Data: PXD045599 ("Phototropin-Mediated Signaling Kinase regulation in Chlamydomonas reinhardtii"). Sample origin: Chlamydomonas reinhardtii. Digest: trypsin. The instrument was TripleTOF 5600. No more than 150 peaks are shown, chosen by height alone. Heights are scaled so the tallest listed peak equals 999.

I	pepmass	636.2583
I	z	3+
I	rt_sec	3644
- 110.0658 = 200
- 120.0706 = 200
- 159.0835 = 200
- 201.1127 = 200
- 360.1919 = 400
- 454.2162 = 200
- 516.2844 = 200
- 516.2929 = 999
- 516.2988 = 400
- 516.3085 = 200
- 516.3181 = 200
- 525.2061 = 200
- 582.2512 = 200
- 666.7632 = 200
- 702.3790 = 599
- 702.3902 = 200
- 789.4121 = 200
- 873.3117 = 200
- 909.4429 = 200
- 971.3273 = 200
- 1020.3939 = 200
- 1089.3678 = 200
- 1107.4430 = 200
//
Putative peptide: HETSSM(+15.99)S(+79.97)DFSWGVANR
Certainty: less likely, 25%
Alternatives: HETSS(+79.97)M(+15.99)SDFSWGVANR [less likely, 25%]; HETS(+79.97)SM(+15.99)SDFSWGVANR [less likely, 20%]; HET(+79.97)SSM(+15.99)SDFSWGVANR [less likely, 15%]
Fragment matches (best match):
- 360.1919: y_3
- 516.2929: y_5
- 702.3790: y_6
- 789.4121: y_7
- 873.3117: b_8-98